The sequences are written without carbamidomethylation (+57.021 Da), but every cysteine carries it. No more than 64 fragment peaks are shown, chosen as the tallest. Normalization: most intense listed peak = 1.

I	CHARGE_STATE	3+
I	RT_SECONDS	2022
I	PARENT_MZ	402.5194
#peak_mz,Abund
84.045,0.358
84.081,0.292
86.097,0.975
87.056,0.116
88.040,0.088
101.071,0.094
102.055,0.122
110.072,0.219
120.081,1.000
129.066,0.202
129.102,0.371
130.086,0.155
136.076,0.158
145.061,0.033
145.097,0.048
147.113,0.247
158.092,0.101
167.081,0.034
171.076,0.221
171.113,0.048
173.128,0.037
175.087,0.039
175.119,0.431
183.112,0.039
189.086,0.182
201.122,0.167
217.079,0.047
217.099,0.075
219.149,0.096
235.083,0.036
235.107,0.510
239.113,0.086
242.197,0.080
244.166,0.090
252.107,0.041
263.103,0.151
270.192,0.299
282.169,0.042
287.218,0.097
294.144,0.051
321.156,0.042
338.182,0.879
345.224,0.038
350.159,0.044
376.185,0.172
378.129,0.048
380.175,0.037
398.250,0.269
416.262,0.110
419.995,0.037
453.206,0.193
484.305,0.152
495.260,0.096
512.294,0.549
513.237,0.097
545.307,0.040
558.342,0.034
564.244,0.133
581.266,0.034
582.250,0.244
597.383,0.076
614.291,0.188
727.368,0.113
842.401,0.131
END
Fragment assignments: 147.113 = y1; 376.185 = y3; 513.237 = y4; 614.291 = y5; 727.368 = y6; 842.401 = y7; 217.079 = b2; 129.102 = y1-H2O; 130.086 = y1-NH3; 189.086 = a2; 378.129 = int DFD; 84.081 = imm K-NH3; 86.097 = imm L/I; 87.056 = imm N; 88.040 = imm D; 110.072 = imm H; 120.081 = imm F
Top candidate: TDFDLTHNDK, probability 99%
Mods: none; Theoretical neutral mass: 1204.5360 Da; Share of listed intensity explained: 40%; Bond coverage: 7 of 9; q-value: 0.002; Protein match: VWFD domain-containing protein (DPMN_105036, A0A9D4H8U5); Location: 4-13; Species: Dreissena polymorpha; Order not shown by the fragments: T1-D2, N8-D9

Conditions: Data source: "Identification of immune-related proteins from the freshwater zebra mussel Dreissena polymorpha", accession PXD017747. Species sampled: Dreissena polymorpha. Protein cleavage by trypsin. Instrument for these spectra: Q Exactive HF.